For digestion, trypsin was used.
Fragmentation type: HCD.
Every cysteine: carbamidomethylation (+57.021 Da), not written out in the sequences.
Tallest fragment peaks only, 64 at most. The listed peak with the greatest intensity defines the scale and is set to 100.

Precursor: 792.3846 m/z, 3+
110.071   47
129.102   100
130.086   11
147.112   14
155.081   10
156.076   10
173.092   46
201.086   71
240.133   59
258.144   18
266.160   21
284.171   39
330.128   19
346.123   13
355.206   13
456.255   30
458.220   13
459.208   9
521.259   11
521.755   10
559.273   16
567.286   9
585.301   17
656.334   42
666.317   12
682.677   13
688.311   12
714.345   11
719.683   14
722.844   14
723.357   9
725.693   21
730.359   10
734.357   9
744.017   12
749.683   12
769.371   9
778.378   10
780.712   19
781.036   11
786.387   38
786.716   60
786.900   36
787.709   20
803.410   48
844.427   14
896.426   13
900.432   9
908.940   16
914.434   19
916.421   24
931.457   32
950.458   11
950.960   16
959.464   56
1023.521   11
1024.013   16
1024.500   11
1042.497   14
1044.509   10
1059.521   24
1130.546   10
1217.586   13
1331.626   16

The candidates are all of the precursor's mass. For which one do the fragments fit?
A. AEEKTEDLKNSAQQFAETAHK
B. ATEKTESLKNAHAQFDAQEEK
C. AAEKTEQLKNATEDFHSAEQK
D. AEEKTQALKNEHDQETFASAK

Answer: A

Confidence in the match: 99%
Assigned peaks: 110.071 immonium H; 129.102 y1-H2O; 130.086 y1-NH3; 147.112 y1; 173.092 a2; 201.086 b2; 240.133 internal-EK-H2O; 258.144 internal-EK; 266.160 y2-H2O; 284.171 y2; 330.128 b3; 346.123 internal-TED; 355.206 y3; 456.255 y4; 458.220 b4; 459.208 internal-TEDL; 521.259 y9-H2O++; 521.755 y9-NH3++; 559.273 b5; 567.286 y5-H2O; 585.301 y5; 656.334 y6; 666.317 y12++; 682.677 y18+++; 688.311 b6; 722.844 b13++; 725.693 y19+++; 730.359 y13++; 786.387 p-H2O+++; 786.716 p-NH3+++; 786.900 y14++; 803.410 y7; 844.427 y15++; 900.432 y16-NH3++; 908.940 y16++; 914.434 y8-NH3; 916.421 b8; 931.457 y8; 950.458 y17-H2O++; 950.960 y17-NH3++; 959.464 y17++; 1023.521 y18++; 1042.497 y9-NH3; 1044.509 b9; 1059.521 y9; 1130.546 y10; 1217.586 y11; 1331.626 y12